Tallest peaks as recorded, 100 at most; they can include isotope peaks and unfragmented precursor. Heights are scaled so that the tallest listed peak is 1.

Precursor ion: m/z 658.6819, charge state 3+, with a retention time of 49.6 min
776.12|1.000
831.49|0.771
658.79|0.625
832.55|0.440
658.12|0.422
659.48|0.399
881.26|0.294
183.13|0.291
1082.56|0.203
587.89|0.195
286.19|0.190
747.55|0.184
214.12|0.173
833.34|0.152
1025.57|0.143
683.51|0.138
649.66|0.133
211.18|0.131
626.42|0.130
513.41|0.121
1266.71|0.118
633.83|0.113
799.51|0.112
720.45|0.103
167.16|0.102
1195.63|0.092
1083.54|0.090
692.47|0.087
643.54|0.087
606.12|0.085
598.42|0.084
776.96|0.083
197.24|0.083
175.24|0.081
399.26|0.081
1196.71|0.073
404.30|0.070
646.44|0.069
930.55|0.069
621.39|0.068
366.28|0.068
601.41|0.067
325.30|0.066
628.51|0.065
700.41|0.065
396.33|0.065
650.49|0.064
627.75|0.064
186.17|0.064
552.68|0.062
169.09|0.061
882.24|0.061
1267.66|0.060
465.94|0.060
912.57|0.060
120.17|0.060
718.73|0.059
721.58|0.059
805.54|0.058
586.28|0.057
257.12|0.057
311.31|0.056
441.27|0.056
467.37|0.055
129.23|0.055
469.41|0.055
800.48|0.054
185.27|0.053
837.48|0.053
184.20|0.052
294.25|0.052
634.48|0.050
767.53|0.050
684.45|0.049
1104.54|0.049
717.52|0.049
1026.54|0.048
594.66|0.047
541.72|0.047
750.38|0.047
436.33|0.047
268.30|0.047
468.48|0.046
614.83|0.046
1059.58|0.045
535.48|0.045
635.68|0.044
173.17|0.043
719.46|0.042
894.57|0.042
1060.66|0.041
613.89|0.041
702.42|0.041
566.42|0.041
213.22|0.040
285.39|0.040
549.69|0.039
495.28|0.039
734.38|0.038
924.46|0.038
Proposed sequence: VNPLGGAVALGH[Carbamidomethyl]PLGC[Carbamidomethyl]TGAR [fairly high]
Modifications: carbamidomethylation on H12 and carbamidomethylation on C16
Chemical formula: C84H140N28O25S
Precursor mass error: -1.3 ppm
Explained intensity: 41%
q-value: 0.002
Neutral mass: 1973.024 Da
Order not shown by the fragments: V1-N2, P3-L4, G6-A7, L14-C16, T17-A19
Fragment assignments:
y1 175.24
a2 186.17
b2-NH3 197.24
b2 214.12
y3-NH3 286.19
b3-NH3 294.25
y11(3+) 399.26
y4 404.30
y9(2+) 513.41
y18(3+) 587.89
y11(2+) 598.42
y12(2+) 633.83
y13(2+) 683.51
y7 734.38
y15(2+) 747.55
y16(2+) 776.12
y8 831.49
y18(2+) 881.26
y9 1025.57
y9 iso1 1026.54
y10 1082.56
y10 iso1 1083.54
y11 1195.63
y11 iso1 1196.71
y12 1266.71
y12 iso1 1267.66

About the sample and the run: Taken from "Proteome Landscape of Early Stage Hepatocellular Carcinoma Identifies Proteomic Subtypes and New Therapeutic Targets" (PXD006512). The sample under study is from Homo sapiens. Protease for the digest: trypsin. MS2 spectra: HCD, acquired on Orbitrap Fusion. Low-resolution MS/MS; allow 0.5 m/z on fragment masses.